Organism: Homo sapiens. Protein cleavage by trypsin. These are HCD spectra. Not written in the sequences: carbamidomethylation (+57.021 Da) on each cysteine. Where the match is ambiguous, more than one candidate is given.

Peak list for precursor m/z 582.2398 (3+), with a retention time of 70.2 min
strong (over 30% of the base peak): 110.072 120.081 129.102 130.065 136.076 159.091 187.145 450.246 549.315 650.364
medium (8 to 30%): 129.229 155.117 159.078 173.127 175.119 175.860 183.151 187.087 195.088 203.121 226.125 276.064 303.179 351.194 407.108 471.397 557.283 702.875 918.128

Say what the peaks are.
175.119 (y1 +R); 303.179 (y2 +Q); 450.246 (y3 +F); 549.315 (y4 +V); 650.364 (y5 +T); 276.064 (b2 +CD); 407.108 (b3 +M); 120.081 (immonium F); 159.091 (immonium W)

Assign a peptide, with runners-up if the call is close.
CDMDTDGGGWTVFQR
Estimated confidence: near certain, 99%

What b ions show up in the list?
b2 and b3.

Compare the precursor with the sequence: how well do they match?
The m/z should be 582.2400 in theory, so the error is -0.3 ppm.